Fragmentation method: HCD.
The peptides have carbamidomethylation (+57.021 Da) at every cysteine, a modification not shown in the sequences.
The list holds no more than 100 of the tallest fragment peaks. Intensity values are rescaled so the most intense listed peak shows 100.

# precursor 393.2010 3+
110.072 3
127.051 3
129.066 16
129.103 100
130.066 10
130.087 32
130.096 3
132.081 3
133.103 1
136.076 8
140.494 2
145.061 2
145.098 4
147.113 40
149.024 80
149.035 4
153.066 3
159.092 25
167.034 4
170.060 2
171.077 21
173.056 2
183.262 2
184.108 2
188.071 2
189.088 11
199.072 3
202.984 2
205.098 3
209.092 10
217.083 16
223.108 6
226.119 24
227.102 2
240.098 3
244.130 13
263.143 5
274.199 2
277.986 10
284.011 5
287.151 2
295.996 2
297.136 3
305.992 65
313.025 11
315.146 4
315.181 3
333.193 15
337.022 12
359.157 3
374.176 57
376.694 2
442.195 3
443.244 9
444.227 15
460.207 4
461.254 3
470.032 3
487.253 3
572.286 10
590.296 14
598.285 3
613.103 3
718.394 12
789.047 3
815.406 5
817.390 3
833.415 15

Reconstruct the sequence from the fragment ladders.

At charge 3+, a precursor m/z of 393.2010 gives a neutral mass of 1176.581 Da.

y ions: C-terminus first, starting mass water plus a proton (19.018):
y1 147.113: +128.095 = K
y2 333.193: +186.080 = W
y3 461.254: +128.061 = Q
y4 590.296: +129.042 = E
y5 718.394: +128.098 = K
y6 833.415: +115.021 = D
How far from the last y ion to MH+? 344.17 = residues left unassigned

The b ladder begins at 1.007 (a proton) and is read from the N-terminus:
b2 217.083: +216.076 = a gap that fits D + T, or E + S (order open)
b4 460.207: +243.124 = a gap that fits D + K, or R + S (order open)

Between the cleavages of b 217.083 and y 833.415, by the precursor mass: 128.10 = K

Sequence with mass gaps: [216.076 Da]KDKEQWK.

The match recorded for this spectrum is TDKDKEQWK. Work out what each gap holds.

216.076 = TD (calculated 216.075)
Calculated mass 1176.578 Da; observed 1176.581 Da.

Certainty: very strong
Peak assignments: {"y1-H2O": 129.103, "y1-NH3": 130.087, "y1": 147.113, "immonium W": 159.092, "a2": 189.088, "b2-H2O": 199.072, "b2": 217.083, "y2-H2O": 315.181, "y2": 333.193, "internal-DKD": 359.157, "b4-H2O": 442.195, "y3-H2O": 443.244, "y3-NH3": 444.227, "b4": 460.207, "y3": 461.254, "internal-DKDK": 487.253, "y4-H2O": 572.286, "y4": 590.296, "y5": 718.394, "y6-H2O": 815.406, "y6": 833.415}